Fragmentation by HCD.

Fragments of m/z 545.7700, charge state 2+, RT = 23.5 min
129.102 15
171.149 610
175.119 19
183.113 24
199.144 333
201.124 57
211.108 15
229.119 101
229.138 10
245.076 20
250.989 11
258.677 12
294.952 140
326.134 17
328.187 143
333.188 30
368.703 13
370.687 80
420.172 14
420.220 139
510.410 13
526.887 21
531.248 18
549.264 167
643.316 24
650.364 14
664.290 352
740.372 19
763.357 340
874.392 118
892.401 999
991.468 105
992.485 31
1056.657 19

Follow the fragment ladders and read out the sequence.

Precursor m/z = 545.7700, charge = 2+, neutral mass = 1089.525 Da.

From a start of water plus a proton (19.018), the y ions read from the C-terminal end:
y1 175.119: +156.101 = R
y3 333.188: +158.069 = a gap consistent with A + S, or G + T
y4 420.220: +87.032 = S
y5 549.264: +129.044 = E
y6 664.290: +115.026 = D
y7 763.357: +99.067 = V
y8 892.401: +129.044 = E
y9 991.468: +99.067 = V
From the final y ion to the whole peptide (MH+): 99.06 = V

b series, reading in from the N-terminus, initial value a proton (1.007):
b2 199.144: +198.137 = a mass that would fit V + V
b3 328.187: +129.043 = E

These singly charged ions give only part of the sequence: VVEVDES[158.069 Da]R.

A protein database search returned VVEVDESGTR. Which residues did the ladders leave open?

GT weighs 158.069, for the gap of 158.069.
Its calculated mass is 1089.530 Da, and the precursor gives 1089.525.

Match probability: 90%
Labelled peaks: 175.119 (y1), 333.188 (y3), 420.220 (y4), 549.264 (y5), 664.290 (y6), 763.357 (y7), 892.401 (y8), 991.468 (y9), 199.144 (b2), 328.187 (b3), 531.248 (y5-H2O), 874.392 (y8-H2O), 171.149 (a2), 201.124 (int. VE-CO), 211.108 (int. VE-H2O), 229.119 (int. VE), 245.076 (int. DE)